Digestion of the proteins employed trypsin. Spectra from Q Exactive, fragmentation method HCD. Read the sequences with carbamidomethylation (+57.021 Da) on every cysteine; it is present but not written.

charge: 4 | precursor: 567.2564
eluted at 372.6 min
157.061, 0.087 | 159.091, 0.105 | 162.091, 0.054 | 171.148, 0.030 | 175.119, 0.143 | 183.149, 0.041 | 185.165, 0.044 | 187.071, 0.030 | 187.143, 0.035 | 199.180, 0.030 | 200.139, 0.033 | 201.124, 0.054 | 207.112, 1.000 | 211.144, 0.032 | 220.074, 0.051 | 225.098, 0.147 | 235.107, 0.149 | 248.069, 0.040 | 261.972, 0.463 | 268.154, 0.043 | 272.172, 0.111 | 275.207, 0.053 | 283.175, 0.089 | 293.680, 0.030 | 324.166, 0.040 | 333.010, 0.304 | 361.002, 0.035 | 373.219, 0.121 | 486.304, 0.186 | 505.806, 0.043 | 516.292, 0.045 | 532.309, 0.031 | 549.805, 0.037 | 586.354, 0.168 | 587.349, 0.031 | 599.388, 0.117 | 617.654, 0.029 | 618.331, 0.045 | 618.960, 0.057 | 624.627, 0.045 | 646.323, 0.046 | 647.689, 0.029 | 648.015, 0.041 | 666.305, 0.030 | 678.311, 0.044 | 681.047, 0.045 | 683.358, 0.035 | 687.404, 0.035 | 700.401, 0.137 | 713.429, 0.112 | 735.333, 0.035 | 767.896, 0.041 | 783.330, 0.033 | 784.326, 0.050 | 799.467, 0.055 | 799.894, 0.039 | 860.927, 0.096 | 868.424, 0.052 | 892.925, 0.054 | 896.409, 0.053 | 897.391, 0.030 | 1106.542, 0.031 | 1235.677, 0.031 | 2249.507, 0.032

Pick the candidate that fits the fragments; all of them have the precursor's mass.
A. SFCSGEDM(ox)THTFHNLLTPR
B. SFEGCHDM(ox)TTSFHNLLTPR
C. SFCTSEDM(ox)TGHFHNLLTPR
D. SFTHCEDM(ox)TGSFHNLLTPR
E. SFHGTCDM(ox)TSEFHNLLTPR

A, peptide SFCSGEDM(ox)THTFHNLLTPR. Matched b and y ions by option: 12 for A, 7 for B, 8 for C, 8 for D and 7 for E.

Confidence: 99%
Explained peaks:
a2: 207.112
y4: 486.304
b2: 235.107
y1: 175.119
y3: 373.219
y5: 599.388
y6: 713.429
y2: 272.172
y15-CH4SO++: 860.927
y15++: 892.925
int CS-CO: 220.074
y16+++: 624.627
y10++: 618.331
y13-CH4SO++: 767.896
int CS: 248.069
y13++: 799.894
y9++: 549.805
int GE: 187.071